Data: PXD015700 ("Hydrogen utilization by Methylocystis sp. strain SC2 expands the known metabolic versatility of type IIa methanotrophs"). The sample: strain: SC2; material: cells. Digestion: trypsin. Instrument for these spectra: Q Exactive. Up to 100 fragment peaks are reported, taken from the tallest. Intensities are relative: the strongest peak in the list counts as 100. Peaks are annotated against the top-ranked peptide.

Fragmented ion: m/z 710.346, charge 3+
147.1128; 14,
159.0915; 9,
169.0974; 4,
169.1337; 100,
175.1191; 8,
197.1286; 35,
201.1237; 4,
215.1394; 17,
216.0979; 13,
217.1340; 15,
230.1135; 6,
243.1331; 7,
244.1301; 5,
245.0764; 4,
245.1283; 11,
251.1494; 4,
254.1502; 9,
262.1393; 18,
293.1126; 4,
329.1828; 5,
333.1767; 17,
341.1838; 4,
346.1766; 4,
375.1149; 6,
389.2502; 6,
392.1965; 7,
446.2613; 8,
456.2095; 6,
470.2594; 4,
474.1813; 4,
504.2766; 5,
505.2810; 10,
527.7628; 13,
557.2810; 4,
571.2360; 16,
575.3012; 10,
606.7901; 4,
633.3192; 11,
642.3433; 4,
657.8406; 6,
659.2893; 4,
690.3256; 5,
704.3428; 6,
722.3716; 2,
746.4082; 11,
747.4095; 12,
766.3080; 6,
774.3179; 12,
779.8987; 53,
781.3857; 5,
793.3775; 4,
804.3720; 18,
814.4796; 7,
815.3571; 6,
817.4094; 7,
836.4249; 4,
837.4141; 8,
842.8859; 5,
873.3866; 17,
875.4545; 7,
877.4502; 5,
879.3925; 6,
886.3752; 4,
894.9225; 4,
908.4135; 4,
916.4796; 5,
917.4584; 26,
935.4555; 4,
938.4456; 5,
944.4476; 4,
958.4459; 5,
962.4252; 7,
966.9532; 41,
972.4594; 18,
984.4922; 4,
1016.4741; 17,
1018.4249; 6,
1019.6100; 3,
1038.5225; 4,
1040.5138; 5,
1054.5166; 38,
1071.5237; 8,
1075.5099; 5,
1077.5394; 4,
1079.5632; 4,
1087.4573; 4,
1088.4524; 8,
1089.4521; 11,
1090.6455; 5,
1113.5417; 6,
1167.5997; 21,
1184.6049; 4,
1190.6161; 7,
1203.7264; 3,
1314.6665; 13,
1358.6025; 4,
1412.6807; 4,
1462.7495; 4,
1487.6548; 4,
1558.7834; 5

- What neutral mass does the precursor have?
  2128.016 Da, calculated as (m/z − 1.00728) × 3.

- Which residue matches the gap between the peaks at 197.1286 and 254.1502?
  Peak-to-peak difference 57.0216; matches glycine (G), residue mass 57.0215.

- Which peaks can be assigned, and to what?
  * 147.1128 = y1 +K
* 262.1393 = y2 +D
* 333.1767 = y3 +A
* 446.2613 = y4 +L
* 575.3012 = y5 +E
* 690.3256 = y6 +D
* 804.3720 = y7 +N
* 917.4584 = y8 +L
* 1054.5166 = y9 +H
* 527.7628 = y9^2
* 1167.5997 = y10 +L
* 1314.6665 = y11 +F
* 657.8406 = y11^2
* 1558.7834 = y13 +PF
* 779.8987 = y13^2
* 837.4141 = y14^2 +D
* 894.9225 = y15^2 +D
* 938.4456 = y16^2 +S
* 966.9532 = y17^2 +G
* 197.1286 = b2 +PV
* 254.1502 = b3 +G
* 341.1838 = b4 +S
* 456.2095 = b5 +D
* 571.2360 = b6 +D
* 815.3571 = b8 +PF
* 962.4252 = b9 +F
* 1075.5099 = b10 +L
* 606.7901 = b11^2 +H
* 244.1301 = y2-18
* 722.3716 = y12-18^2
* 958.4459 = y17-17^2
* 169.1337 = a2
* 704.3428 = prec-18^3
* 215.1394 = EL-28 internal
* 217.1340 = PF-28 internal
* 243.1331 = EL internal
* 245.0764 = DE internal
* 245.1283 = PF internal
* 251.1494 = LH internal
* 375.1149 = GSDD internal
* 392.1965 = PFF internal
* 505.2810 = PFFL internal
* 642.3433 = PFFLH internal

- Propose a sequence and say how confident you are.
  PVGSDDPFFLHLNDELADK - confident, 99%